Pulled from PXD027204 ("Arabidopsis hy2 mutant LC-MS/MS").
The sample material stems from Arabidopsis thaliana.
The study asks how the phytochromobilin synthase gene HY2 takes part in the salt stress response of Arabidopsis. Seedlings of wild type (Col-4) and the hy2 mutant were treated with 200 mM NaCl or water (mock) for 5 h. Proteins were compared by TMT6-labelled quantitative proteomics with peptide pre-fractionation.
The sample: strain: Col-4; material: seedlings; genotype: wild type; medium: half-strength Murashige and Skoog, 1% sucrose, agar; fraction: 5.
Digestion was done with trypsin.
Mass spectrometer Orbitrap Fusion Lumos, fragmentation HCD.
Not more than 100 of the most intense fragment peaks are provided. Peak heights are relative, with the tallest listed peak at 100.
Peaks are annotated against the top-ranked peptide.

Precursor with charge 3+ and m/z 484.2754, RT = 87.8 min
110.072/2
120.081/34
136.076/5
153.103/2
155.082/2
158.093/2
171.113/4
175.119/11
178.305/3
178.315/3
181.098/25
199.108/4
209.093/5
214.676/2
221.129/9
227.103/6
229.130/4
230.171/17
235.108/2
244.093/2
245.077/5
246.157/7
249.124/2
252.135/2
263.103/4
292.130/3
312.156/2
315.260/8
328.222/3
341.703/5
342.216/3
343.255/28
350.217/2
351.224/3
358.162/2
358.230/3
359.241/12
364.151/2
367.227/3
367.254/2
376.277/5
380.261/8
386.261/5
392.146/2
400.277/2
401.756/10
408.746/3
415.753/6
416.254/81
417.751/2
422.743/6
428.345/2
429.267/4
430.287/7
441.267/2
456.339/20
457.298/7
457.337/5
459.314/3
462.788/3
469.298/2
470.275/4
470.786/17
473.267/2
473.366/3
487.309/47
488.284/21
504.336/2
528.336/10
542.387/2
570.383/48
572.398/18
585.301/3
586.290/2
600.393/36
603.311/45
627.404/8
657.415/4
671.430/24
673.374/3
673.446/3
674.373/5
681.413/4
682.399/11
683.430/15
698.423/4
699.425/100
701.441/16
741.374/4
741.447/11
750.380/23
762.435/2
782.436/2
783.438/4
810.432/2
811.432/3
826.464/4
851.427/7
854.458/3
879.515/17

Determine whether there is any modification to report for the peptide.
Yes, specifically a TMT 6/10/11-plex tag on the N-terminus.

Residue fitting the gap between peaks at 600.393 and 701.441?
With a residue mass of 101.048, threonine (T) matches the gap of 101.048.

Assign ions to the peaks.
| m/z | ion |
|---|---|
| 175.119 | y1 +R |
| 246.157 | y2 +A |
| 359.241 | y3 +L |
| 488.284 | y4 +E |
| 603.311 | y5 +D |
| 750.380 | y6 +F |
| 851.427 | y7 +T |
| 343.255 | b1 +(tmt)-I |
| 430.287 | b2 +S |
| 487.309 | b3 +G |
| 600.393 | b4 +L |
| 701.441 | b5 +T |
| 158.093 | y1-NH3 |
| 229.130 | y2-NH3 |
| 342.216 | y3-NH3 |
| 470.275 | y4-H2O |
| 585.301 | y5-H2O |
| 586.290 | y5-NH3 |
| 469.298 | b3-H2O |
| 683.430 | b5-H2O |
| 315.260 | a1 |
| 459.314 | a3 |
| 572.398 | a4 |
| 673.446 | a5 |
| 358.162 | internal DEL |
| 364.151 | internal TFD |
| 392.146 | internal FDE |
| 120.081 | Imm-F |
| 230.171 | tag ion |

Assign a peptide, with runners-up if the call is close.
(tmt)-ISGLTFDELAR - confident, 99%

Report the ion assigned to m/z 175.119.
The ion y1 accounts for m/z 175.119: the last residue (R), charge 1+.

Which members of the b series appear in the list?
b1, b2, b3, b4 and b5.

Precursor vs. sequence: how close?
The mass error is +0.9 ppm, as the calculated m/z is 484.2750.

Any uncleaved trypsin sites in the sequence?
Zero missed sites.